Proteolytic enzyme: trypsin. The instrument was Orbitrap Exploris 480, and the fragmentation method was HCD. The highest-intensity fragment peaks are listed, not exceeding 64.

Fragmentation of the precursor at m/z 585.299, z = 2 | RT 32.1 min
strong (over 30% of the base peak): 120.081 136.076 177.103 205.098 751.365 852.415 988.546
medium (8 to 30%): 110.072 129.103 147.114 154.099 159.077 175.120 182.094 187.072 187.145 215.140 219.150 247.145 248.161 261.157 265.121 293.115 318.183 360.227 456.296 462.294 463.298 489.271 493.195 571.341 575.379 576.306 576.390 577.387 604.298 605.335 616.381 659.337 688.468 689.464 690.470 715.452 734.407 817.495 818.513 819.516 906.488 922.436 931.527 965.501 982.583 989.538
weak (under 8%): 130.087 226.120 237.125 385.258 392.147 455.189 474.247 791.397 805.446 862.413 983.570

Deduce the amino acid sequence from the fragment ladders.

The precursor m/z of 585.299 at charge 2+ translates to a neutral mass of 1168.583 Da.

The y series is read from the C-terminus and starts from water plus a proton (19.018):
y1 147.114: +128.096 = K
y2 261.157: +114.043 = N
y3 360.227: +99.070 = V
y4 489.271: +129.044 = E
y5 604.298: +115.027 = D
y6 751.365: +147.067 = F
y7 852.415: +101.050 = T
y8 965.501: +113.086 = L/I
MH+ - last y ion: 204.09 = possibly F + G

b ladder, starting at 1.007 for a proton, read from the N-terminus:
b2 205.098: +204.091 = possibly F + G
b3 318.183: +113.085 = L/I

From these steps alone: <204.091>LTFDEVNK. Read L as L or I.

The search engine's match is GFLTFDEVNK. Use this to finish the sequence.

GF weighs 204.090, for the gap of 204.091.
Its calculated mass is 1168.576 Da, and the precursor gives 1168.583.

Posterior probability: 0.99
Fragment ions: 147.114 -> y1; 261.157 -> y2; 360.227 -> y3; 489.271 -> y4; 604.298 -> y5; 751.365 -> y6; 852.415 -> y7; 965.501 -> y8; 205.098 -> b2; 318.183 -> b3; 129.103 -> y1-H2O; 130.087 -> y1-NH3; 474.247 -> y8-H2O²⁺; 177.103 -> a2; 392.147 -> internal-FDE; 493.195 -> internal-TFDE; 120.081 -> imm. F
Further peaks fit a co-eluting peptide: YTTAYWPLR/2 at m/z 585.81, with 175.120 -> y1; 265.121 -> b2; 385.258 -> y3; 571.341 -> y4; 734.407 -> y5; 805.446 -> y6; 906.488 -> y7